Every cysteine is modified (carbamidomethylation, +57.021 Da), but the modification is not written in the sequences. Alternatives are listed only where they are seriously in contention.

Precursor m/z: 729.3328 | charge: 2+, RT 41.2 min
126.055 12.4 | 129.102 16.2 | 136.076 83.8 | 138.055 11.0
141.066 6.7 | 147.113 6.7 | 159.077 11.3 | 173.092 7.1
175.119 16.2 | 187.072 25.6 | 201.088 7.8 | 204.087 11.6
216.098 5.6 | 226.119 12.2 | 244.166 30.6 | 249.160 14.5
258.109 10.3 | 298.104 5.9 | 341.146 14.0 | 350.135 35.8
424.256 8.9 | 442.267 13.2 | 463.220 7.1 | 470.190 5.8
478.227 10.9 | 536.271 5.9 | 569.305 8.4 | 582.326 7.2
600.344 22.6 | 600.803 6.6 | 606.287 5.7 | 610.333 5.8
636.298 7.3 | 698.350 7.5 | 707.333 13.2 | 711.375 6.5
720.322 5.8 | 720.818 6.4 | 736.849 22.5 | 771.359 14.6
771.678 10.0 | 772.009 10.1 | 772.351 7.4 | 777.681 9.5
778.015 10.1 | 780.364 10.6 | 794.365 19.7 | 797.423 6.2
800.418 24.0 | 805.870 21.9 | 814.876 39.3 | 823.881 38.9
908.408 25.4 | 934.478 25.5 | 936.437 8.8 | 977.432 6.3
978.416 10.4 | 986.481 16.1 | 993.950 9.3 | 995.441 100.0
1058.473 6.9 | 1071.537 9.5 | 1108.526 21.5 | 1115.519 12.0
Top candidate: GEYISNSTQSTDR
Estimated probability: 0.99
Mods: none
Elemental formula: C58H92N18O26
Monoisotopic mass: 1456.6430 Da
Precursor error: +5.5 ppm
Matched intensity: 42%
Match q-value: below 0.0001
Precursor neutral mass: 1456.651 Da
Stretches of unproven order: G1-E2, S10-D12
Fragment assignments: 136.076 imm(Y), 159.077 a2+, 175.119 y1+, 187.072 b2+, 216.098 internal QS, 350.135 b3+, 463.220 b4+, 478.227 y4+, 606.287 y5+, 636.298 y11++, 707.333 y6+, 720.322 p-H2O++, 720.818 p-NH3++, 794.365 y7+, 908.408 y8+, 977.432 y9-H2O+, 978.416 y9-NH3+, 995.441 y9+, 1108.526 y10+

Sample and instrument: The sample was sourced from Bombyx mori. The sample: extract: HILIC glycopeptide enrichment, trypsin in-solution digest. The proteins underwent trypsin digestion. The measurements used Q Exactive HF as the mass spectrometer and HCD for fragmentation.